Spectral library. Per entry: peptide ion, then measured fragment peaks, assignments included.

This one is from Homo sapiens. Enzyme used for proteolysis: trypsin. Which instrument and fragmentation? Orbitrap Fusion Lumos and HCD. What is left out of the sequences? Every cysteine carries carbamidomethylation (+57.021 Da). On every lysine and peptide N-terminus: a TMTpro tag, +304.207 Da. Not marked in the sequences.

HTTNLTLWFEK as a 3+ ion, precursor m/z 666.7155
120.081; 4% <imm F>
159.091; 21% <imm W>
178.405; 62%
178.412; 13%
199.785; 2%
230.170; 6%
272.175; 3%
288.202; 3%
289.133; 5%
304.677; 2%
305.214; 5% <whole tag>
306.160; 5%
311.171; 4%
313.683; 9% <b3-H2O++>
317.128; 3%
322.688; 3% <b3++>
357.696; 7%
361.698; 4%
365.712; 4%
370.704; 20% <b4-H2O++>
379.709; 37% <b4++>
413.248; 3%
418.297; 3%
422.254; 12%
427.246; 4% <b5-H2O++>
436.251; 24% <b5++>
442.273; 10% <b1>
447.242; 3% <LWF internal>
451.320; 36% <y1>
463.772; 3%
464.762; 8%
468.764; 7%
469.256; 15%
472.777; 3%
477.770; 100% <b6-H2O++>
486.775; 16% <b6++>
520.315; 3%
525.309; 2% <b2-H2O>
534.312; 9% <b7-H2O++>
543.318; 11% <b2>
562.352; 7% <y2-H2O>
580.362; 39% <y2>
614.361; 5%
644.368; 5% <b3>
657.889; 8%
709.891; 3% <b9++>
727.431; 48% <y3>
729.425; 5%
758.411; 9% <b4>
871.494; 7% <b5>
913.509; 26% <y4>
929.545; 2%
954.532; 10% <b6-H2O>
972.541; 8% <b6>
1026.592; 6% <y5>
1045.579; 2%
1067.616; 5% <b7-H2O>
1085.624; 6% <b7>
1171.641; 6%
1175.655; 4%
1176.658; 4%
1177.662; 6%
1821.826; 3%
1822.031; 4%
Certainty: firm, 99%